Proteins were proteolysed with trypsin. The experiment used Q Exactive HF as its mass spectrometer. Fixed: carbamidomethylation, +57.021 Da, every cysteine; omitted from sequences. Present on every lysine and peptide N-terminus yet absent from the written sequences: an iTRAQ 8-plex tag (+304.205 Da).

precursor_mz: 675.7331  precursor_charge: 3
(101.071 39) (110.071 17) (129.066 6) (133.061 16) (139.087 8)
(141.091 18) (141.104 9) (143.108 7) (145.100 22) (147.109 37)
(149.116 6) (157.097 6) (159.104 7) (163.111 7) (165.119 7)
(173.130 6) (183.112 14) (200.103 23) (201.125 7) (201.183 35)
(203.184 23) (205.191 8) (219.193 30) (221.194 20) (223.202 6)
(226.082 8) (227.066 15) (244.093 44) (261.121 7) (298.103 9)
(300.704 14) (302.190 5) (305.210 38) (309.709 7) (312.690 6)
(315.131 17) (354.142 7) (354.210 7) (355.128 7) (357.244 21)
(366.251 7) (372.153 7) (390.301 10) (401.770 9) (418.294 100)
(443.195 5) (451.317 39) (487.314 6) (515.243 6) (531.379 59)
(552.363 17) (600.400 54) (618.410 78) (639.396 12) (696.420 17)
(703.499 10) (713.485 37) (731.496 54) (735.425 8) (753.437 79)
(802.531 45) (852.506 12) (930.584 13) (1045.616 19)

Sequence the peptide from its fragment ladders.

The precursor's neutral mass is 2024.177 Da, given m/z 675.7331 and charge 3+.

y series, read from the C-terminus, beginning at water plus a proton (19.018):
y1 451.317: +432.299 = K(+304.21)
y2 552.363: +101.046 = T
y3 639.396: +87.033 = S
y4 696.420: +57.024 = G
y5 753.437: +57.017 = G
y6 852.506: +99.069 = V
End of the y ladder to MH+: 1172.68 = residues not identified by this step

Beginning at a proton (1.007), read the b ions from the N-terminus:
b1 418.294: +417.287 = L/I with the terminal +304.21
b2 531.379: +113.085 = L/I
b3 618.410: +87.031 = S
b4 731.496: +113.086 = L/I
b5 802.531: +71.035 = A
b6 930.584: +128.053 = Q
b7 1045.616: +115.032 = D

Joining the ladders at b 1045.616 and y 852.506: 128.07 = Q

The matching sequence is ILSLAQDQVGGSTK, which has a calculated mass of 2024.173 Da. The mass differences alone cannot distinguish L from I.

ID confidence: 99%
Identified fragments:
- 451.317: y1
- 552.363: y2
- 639.396: y3
- 696.420: y4
- 753.437: y5
- 852.506: y6
- 418.294: b1
- 531.379: b2
- 618.410: b3
- 731.496: b4
- 802.531: b5
- 930.584: b6
- 1045.616: b7
- 735.425: y5-18
- 600.400: b3-18
- 713.485: b4-18
- 390.301: a1
- 703.499: a4
- 157.097: VG internal
- 173.130: LS-28 internal
- 183.112: LS-18 internal
- 200.103: AQ internal
- 201.125: LS internal
- 244.093: QD internal
- 315.131: AQD internal
- 372.153: QDQ internal
- 101.071: imm(Q)
- 305.210: cleaved tag